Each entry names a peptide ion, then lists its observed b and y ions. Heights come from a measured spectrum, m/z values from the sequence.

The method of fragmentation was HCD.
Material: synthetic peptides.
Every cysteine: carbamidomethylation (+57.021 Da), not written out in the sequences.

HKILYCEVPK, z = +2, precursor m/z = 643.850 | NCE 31
147.113	30	y1+
244.166	100	y2+
266.161	42	b2+
343.234	16	y3+
379.245	18	b3+
472.737	6	b7++
492.329	4	b4+
575.320	15	y9++
632.307	4	y5+
655.393	5	b5+
795.371	13	y6+
908.455	27	y7+
944.466	18	b7+
1021.539	61	y8+
1043.534	43	b8+
1140.587	11	b9+
1149.634	14	y9+

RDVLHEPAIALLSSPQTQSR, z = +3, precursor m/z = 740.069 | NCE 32
175.119	20	y1+
358.688	8	y6++
375.698	10	b6++
424.225	32	b7++
459.743	71	b8++
516.285	40	b9++
551.804	100	b10++
608.346	31	b11++
621.347	9	b5+
708.404	28	b13++
716.369	42	y6+
750.389	33	b6+
803.401	29	y7+
890.433	65	y8+
924.502	26	y17++
1003.517	30	y9+
1116.601	8	y10+

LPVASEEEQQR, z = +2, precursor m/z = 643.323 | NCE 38
175.119	40	y1+
211.144	35	b2+
310.213	6	b3+
431.236	12	y3+
560.279	14	y4+
586.781	9	y10++
689.321	17	y5+
818.364	15	y6+
905.396	50	y7+
976.433	100	y8+
1075.501	40	y9+
1172.554	10	y10+

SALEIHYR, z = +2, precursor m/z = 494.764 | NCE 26
159.076	30	b2+
175.119	7	y1+
272.160	22	b3+
294.666	7	y4++
338.182	19	y2+
359.188	11	y5++
401.203	22	b4+
415.730	100	y6++
451.248	22	y7++
475.241	47	y3+
514.287	3	b5+
588.325	60	y4+
651.346	5	b6+
717.368	77	y5+
814.409	3	b7+
830.452	50	y6+
901.489	2	y7+

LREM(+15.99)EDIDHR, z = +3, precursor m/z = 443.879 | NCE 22
156.593	24	y2++
175.119	10	y1+
214.106	13	y3++
270.192	8	b2+
270.648	56	y4++
273.639	9	b4++
312.178	72	y2+
328.162	23	y5++
338.160	15	b5++
392.683	4	y6++
395.674	79	b6++
399.235	7	b3+
427.205	100	y3+
452.216	8	b7++
466.201	2	y7++
509.729	5	b8++
530.722	4	y8++
540.289	38	y4+
546.270	15	b4+
578.259	6	b9++
608.772	6	y9++
655.316	17	y5+
675.313	17	b5+
784.358	3	y6+
790.340	58	b6+
903.424	4	b7+
1018.451	8	b8+

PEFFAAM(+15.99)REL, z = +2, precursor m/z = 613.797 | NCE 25
132.102	1	y1+
227.103	100	b2+
261.145	1	y2+
374.171	48	b3+
417.246	7	y3+
483.729	5	b8++
500.750	9	y8++
521.239	18	b4+
548.250	41	b9++
564.281	18	y4+
565.271	6	y9++
592.277	15	b5+
635.318	41	y5+
663.314	6	b6+
706.355	48	y6+
810.349	2	b7+
853.424	47	y7+
966.450	1	b8+
1000.492	73	y8+
1095.493	1	b9+
1129.535	17	y9+

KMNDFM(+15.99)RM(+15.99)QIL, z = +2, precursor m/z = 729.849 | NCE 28
132.102	6	y1+
245.186	5	y2+
260.143	13	b2+
374.186	6	b3+
489.213	39	b4+
607.759	45	b9++
664.301	100	b10++
676.381	6	y5+
823.416	7	y6+
970.485	18	y7+
1085.512	7	y8+
1199.555	16	y9+
1330.595	12	y10+